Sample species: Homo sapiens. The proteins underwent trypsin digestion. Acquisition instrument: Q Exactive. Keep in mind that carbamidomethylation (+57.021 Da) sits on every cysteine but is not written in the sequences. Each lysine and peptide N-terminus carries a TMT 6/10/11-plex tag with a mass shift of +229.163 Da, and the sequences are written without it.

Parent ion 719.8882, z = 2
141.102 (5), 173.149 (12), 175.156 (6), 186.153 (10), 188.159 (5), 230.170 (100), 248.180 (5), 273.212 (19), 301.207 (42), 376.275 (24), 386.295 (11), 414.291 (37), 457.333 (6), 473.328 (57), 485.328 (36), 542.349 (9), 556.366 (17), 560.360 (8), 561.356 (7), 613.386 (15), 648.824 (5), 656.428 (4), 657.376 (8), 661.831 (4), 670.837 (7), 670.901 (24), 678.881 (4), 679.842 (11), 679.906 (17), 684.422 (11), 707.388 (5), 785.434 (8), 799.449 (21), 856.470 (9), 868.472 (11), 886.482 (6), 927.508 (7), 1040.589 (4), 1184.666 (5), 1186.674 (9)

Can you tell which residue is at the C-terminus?
K (lysine).

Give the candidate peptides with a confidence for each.
ALAAGADS(ph)PK
Match confidence: confident

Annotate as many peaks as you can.
230.170 -> whole tag | 273.212 -> a1+ | 301.207 -> b1+ | 376.275 -> y1+ | 386.295 -> a2+ | 414.291 -> b2+ | 457.333 -> a3+ | 473.328 -> y2+ | 485.328 -> b3+ | 542.349 -> y3-H3PO4+ | 556.366 -> b4+ | 613.386 -> b5+ | 656.428 -> a6+ | 657.376 -> y4-H3PO4+ | 670.901 -> prec-H3PO4++ | 684.422 -> b6+ | 785.434 -> y6-H3PO4+ | 799.449 -> b7+ | 856.470 -> y7-H3PO4+ | 868.472 -> b8-H3PO4+ | 927.508 -> y8-H3PO4+ | 1040.589 -> y9-H3PO4+

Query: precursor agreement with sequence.
The error is -1.1 ppm, given a calculated m/z of 719.8890.